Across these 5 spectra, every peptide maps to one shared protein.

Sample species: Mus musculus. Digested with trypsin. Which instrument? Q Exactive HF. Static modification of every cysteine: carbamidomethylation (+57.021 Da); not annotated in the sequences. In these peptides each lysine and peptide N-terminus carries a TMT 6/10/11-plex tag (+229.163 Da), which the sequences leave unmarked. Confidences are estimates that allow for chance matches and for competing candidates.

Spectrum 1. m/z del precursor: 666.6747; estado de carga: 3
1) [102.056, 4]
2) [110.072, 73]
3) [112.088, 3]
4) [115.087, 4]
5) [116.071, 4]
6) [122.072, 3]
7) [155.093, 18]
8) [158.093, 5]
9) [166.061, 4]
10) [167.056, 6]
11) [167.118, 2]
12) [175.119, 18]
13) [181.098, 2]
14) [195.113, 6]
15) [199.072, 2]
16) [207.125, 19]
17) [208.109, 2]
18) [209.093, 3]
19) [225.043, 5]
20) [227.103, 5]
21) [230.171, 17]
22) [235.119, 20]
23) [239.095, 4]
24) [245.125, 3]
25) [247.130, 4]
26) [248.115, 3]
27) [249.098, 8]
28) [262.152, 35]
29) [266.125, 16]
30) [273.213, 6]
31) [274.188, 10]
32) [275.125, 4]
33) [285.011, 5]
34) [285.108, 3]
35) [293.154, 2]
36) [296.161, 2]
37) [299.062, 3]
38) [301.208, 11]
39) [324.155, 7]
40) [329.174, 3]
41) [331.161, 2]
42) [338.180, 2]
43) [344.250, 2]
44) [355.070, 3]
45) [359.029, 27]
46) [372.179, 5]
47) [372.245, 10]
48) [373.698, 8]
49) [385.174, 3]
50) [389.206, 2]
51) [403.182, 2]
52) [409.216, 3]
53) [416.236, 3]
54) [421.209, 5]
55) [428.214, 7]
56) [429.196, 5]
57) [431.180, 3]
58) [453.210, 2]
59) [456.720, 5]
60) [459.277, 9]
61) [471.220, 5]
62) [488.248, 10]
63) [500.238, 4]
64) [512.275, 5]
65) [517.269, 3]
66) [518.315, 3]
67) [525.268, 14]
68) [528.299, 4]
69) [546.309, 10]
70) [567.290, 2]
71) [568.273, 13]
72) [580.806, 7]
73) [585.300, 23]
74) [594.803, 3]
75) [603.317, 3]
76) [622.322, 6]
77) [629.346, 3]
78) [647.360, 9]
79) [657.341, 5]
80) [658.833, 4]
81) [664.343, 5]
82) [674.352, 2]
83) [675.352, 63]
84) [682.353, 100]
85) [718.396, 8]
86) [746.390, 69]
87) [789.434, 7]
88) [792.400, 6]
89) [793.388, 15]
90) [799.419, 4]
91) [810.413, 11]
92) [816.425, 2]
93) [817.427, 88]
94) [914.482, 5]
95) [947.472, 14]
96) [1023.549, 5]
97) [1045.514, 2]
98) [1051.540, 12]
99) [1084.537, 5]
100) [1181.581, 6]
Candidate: AASSEAAPHHQPPPESR
Conf.: 0.99
Peak assignments:
m/z 102.056: imm E
m/z 110.072: imm H
m/z 112.088: imm R-NH3
m/z 158.093: y1-NH3
m/z 167.118: internal-PP-CO
m/z 175.119: y1
m/z 195.113: internal-PP
m/z 207.125: internal-PH-CO
m/z 209.093: internal-PE-H2O
m/z 227.103: internal-PE
m/z 230.171: intact tag
m/z 235.119: internal-PH
m/z 245.125: y2-NH3
m/z 247.130: internal-HH-CO
m/z 262.152: y2
m/z 266.125: internal-HQ
m/z 273.213: a1
m/z 275.125: internal-HH
m/z 293.154: y5^2
m/z 301.208: b1
m/z 324.155: internal-PPE
m/z 344.250: a2
m/z 372.179: internal-PHH
m/z 372.245: b2
m/z 403.182: internal-HHQ
m/z 421.209: internal-PPPE
m/z 459.277: b3
m/z 471.220: y4-NH3
m/z 488.248: y4
m/z 500.238: internal-PHHQ
m/z 517.269: b9-H2O^2
m/z 518.315: a4
m/z 528.299: b4-H2O
m/z 546.309: b4
m/z 567.290: y5-H2O
m/z 568.273: y5-NH3
m/z 585.300: y5
m/z 594.803: b10^2
m/z 647.360: a5
m/z 657.341: b5-H2O
m/z 658.833: b11^2
m/z 664.343: y6-H2O
m/z 675.352: b5
m/z 682.353: y6
m/z 718.396: a6
m/z 746.390: b6
m/z 789.434: a7
m/z 792.400: y7-H2O
m/z 793.388: y7-NH3
m/z 799.419: b7-H2O
m/z 810.413: y7
m/z 817.427: b7
m/z 914.482: b8
m/z 947.472: y8
m/z 1023.549: a9
m/z 1051.540: b9
m/z 1084.537: y9
m/z 1181.581: y10

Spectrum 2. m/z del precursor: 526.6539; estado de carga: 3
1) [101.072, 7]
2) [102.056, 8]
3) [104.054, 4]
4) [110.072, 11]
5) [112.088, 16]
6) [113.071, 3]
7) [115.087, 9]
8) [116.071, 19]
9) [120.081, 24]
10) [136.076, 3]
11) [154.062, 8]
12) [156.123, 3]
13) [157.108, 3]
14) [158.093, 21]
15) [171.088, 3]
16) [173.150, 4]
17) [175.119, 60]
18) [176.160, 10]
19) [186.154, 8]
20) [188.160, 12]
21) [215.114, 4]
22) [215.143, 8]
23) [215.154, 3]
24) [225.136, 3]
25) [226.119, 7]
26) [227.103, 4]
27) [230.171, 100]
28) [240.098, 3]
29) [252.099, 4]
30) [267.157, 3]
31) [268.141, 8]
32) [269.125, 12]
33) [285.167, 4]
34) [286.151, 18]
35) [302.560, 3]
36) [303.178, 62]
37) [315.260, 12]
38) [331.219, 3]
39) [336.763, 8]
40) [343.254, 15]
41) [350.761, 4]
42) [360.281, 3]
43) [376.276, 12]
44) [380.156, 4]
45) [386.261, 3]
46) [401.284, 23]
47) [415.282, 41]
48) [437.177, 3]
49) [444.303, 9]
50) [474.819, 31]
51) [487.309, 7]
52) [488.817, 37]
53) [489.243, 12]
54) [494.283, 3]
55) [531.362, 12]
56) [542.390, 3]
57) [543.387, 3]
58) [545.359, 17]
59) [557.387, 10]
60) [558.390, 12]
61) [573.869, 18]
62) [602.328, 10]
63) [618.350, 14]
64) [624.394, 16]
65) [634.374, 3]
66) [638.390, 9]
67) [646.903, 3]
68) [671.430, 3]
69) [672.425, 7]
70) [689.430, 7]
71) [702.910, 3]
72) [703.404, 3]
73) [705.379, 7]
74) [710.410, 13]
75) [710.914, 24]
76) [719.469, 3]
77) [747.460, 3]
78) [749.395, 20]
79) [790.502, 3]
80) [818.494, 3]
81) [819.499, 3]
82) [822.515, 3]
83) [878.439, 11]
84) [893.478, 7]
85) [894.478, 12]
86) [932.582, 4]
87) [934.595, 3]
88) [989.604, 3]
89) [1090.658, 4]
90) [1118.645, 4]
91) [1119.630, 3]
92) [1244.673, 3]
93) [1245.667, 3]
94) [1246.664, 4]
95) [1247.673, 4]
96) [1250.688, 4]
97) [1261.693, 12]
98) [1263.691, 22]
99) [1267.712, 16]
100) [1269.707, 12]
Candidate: LKEFLGEQR
Conf.: 0.99
Peak assignments:
m/z 101.072: imm Q
m/z 102.056: imm E
m/z 112.088: imm R-NH3
m/z 120.081: imm F
m/z 157.108: y1-H2O
m/z 158.093: y1-NH3
m/z 175.119: y1
m/z 230.171: intact tag
m/z 285.167: y2-H2O
m/z 286.151: y2-NH3
m/z 303.178: y2
m/z 315.260: a1
m/z 343.254: b1
m/z 350.761: b2^2
m/z 415.282: b3^2
m/z 488.817: b4^2
m/z 489.243: y4
m/z 545.359: b5^2
m/z 573.869: b6^2
m/z 602.328: y5
m/z 618.350: y8^2
m/z 634.374: internal-KEF
m/z 638.390: b7^2
m/z 747.460: internal-KEFL
m/z 749.395: y6
m/z 878.439: y7

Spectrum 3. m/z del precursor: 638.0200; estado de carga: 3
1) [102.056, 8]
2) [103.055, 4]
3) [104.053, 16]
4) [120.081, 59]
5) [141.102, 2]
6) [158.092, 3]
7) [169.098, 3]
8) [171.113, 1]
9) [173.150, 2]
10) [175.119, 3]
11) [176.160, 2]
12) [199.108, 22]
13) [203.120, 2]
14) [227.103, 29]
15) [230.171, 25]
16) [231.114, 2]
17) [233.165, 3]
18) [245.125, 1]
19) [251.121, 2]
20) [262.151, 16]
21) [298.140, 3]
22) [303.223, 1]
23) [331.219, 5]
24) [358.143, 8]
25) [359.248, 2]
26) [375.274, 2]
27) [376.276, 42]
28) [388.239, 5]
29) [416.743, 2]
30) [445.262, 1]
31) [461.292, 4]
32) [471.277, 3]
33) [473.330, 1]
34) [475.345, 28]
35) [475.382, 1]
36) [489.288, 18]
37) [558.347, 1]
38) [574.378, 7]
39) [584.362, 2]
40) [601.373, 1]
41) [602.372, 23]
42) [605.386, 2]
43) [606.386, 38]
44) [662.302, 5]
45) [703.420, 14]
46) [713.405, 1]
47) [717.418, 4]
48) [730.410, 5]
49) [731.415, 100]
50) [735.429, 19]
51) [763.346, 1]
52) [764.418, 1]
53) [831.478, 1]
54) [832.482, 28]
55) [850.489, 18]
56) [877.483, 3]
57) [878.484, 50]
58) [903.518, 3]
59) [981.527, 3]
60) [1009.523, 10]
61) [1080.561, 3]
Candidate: TGTLEFMAPEMVK
Conf.: 0.99
Peak assignments:
m/z 102.056: imm E
m/z 104.053: imm M
m/z 120.081: imm F
m/z 141.102: internal-AP-CO
m/z 169.098: internal-AP
m/z 199.108: internal-PE-CO
m/z 227.103: internal-PE
m/z 230.171: intact tag
m/z 298.140: internal-APE
m/z 303.223: a1
m/z 331.219: b1
m/z 358.143: internal-PEM
m/z 359.248: y1-NH3
m/z 376.276: y1
m/z 388.239: b2
m/z 416.743: y5^2
m/z 461.292: a3
m/z 471.277: b3-H2O
m/z 475.345: y2
m/z 489.288: b3
m/z 574.378: a4
m/z 584.362: b4-H2O
m/z 602.372: b4
m/z 606.386: y3
m/z 703.420: a5
m/z 713.405: b5-H2O
m/z 717.418: y4-H2O
m/z 731.415: b5
m/z 735.429: y4
m/z 832.482: y5
m/z 850.489: a6
m/z 878.484: b6
m/z 903.518: y6
m/z 981.527: a7
m/z 1009.523: b7
m/z 1080.561: b8

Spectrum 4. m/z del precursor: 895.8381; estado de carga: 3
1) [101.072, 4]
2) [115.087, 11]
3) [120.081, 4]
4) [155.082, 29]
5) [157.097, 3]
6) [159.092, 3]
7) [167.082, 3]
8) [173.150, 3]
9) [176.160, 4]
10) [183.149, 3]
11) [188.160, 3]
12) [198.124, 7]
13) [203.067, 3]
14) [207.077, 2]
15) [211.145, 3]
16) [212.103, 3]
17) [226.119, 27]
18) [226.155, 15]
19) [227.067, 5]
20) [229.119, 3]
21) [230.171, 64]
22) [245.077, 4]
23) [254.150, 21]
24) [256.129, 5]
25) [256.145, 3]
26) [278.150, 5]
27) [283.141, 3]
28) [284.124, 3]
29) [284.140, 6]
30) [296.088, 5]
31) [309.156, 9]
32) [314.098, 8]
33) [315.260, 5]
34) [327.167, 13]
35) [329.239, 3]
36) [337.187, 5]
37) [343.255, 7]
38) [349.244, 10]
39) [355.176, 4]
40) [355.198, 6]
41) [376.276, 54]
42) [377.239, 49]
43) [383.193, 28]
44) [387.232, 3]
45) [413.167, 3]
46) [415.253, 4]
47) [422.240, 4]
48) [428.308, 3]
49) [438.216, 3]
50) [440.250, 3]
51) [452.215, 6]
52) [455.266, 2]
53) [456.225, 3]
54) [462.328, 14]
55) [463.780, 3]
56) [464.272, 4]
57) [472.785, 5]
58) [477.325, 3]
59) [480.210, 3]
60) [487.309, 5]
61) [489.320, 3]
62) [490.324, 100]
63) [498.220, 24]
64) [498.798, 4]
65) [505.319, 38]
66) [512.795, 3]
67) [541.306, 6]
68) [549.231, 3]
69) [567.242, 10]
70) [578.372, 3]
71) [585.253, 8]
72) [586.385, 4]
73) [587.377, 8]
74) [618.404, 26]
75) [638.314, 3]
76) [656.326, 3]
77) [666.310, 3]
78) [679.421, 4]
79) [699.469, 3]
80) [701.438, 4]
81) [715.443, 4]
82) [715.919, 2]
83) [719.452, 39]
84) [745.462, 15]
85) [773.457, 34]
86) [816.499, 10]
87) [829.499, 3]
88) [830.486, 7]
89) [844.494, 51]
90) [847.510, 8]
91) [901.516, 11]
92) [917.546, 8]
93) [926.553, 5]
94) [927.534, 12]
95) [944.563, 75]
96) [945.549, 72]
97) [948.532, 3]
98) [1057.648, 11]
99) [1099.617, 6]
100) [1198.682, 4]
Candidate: FLPWATPGVEDSVLPQTLEK
Conf.: 0.99
Peak assignments:
m/z 101.072: imm Q
m/z 120.081: imm F
m/z 155.082: internal-PG
m/z 157.097: internal-GV
m/z 159.092: imm W
m/z 183.149: internal-LP-CO
m/z 198.124: internal-PQ-CO
m/z 203.067: internal-DS
m/z 211.145: internal-LP
m/z 226.119: internal-PQ
m/z 227.067: internal-ED-H2O
m/z 229.119: internal-VE
m/z 230.171: intact tag
m/z 245.077: internal-ED
m/z 254.150: internal-PGV
m/z 256.129: internal-TPG
m/z 256.145: internal-PW-CO
m/z 284.140: internal-PW
m/z 309.156: internal-PQT-H2O
m/z 327.167: internal-PQT
m/z 349.244: a1
m/z 355.176: internal-PWA
m/z 355.198: internal-TPGV
m/z 376.276: y1
m/z 377.239: b1
m/z 383.193: internal-PGVE
m/z 415.253: y5-H2O^2
m/z 440.250: internal-LPQT
m/z 456.225: internal-PWAT
m/z 462.328: a2
m/z 463.780: y6-H2O^2
m/z 464.272: y6-NH3^2
m/z 472.785: y6^2
m/z 487.309: y2-H2O
m/z 490.324: b2
m/z 498.220: internal-PGVED
m/z 505.319: y2
m/z 585.253: internal-PGVEDS
m/z 587.377: b3
m/z 618.404: y3
m/z 701.438: y4-H2O
m/z 719.452: y4
m/z 745.462: a4
m/z 773.457: b4
m/z 816.499: a5
m/z 829.499: y5-H2O
m/z 830.486: y5-NH3
m/z 844.494: b5
m/z 847.510: y5
m/z 917.546: a6
m/z 926.553: y6-H2O
m/z 927.534: b6-H2O
m/z 944.563: y6
m/z 945.549: b6
m/z 1057.648: y7
m/z 1099.617: b8
m/z 1198.682: b9

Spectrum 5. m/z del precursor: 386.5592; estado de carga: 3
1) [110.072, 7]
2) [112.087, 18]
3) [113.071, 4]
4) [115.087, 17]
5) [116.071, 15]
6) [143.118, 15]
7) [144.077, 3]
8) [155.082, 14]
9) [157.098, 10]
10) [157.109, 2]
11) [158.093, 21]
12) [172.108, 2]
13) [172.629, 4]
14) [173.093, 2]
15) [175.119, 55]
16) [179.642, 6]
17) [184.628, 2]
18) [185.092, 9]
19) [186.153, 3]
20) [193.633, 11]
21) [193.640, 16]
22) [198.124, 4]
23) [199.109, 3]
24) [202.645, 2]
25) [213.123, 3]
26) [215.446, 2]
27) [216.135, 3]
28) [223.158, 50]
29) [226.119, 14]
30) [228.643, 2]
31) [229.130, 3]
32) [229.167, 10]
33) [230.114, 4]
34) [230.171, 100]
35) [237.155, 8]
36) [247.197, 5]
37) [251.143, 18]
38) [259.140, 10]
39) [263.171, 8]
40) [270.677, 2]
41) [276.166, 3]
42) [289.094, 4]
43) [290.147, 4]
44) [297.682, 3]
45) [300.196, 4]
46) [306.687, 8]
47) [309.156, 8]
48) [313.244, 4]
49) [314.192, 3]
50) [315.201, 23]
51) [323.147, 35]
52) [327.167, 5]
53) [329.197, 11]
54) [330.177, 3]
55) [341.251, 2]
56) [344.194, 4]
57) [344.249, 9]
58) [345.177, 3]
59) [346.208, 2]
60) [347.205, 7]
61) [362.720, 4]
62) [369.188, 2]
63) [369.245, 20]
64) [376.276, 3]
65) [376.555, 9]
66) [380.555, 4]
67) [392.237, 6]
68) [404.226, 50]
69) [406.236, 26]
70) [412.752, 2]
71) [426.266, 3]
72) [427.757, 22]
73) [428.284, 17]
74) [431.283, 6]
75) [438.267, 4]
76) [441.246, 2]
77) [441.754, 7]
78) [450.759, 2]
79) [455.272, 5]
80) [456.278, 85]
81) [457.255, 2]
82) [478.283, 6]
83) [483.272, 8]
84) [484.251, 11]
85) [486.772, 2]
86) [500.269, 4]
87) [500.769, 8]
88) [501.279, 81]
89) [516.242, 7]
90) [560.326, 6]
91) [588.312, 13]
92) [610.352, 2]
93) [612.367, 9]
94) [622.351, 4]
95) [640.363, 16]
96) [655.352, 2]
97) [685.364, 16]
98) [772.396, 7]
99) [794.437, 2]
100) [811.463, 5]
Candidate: RSPSPGATR
Conf.: 0.99
Peak assignments:
m/z 112.087: imm R-NH3
m/z 155.082: internal-PG
m/z 157.098: internal-SP-CO
m/z 157.109: y1-H2O
m/z 158.093: y1-NH3
m/z 173.093: internal-AT
m/z 175.119: y1
m/z 185.092: internal-SP
m/z 193.640: b1^2
m/z 226.119: internal-PGA
m/z 228.643: b2-NH3^2
m/z 230.114: internal-GAT
m/z 230.171: intact tag
m/z 237.155: b2^2
m/z 251.143: y5^2
m/z 259.140: y2-NH3
m/z 276.166: y2
m/z 327.167: internal-PGAT
m/z 329.197: b4^2
m/z 330.177: y3-NH3
m/z 347.205: y3
m/z 380.555: p-H2O^3
m/z 404.226: y4
m/z 406.236: b6^2
m/z 441.754: b7^2
m/z 456.278: b2-NH3
m/z 483.272: y5-H2O
m/z 484.251: y5-NH3
m/z 501.279: y5
m/z 588.312: y6
m/z 640.363: b4-NH3
m/z 685.364: y7
m/z 772.396: y8
m/z 794.437: b6-NH3
m/z 811.463: b6

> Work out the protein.
Striated muscle-specific serine/threonine-protein kinase (Speg, Q62407).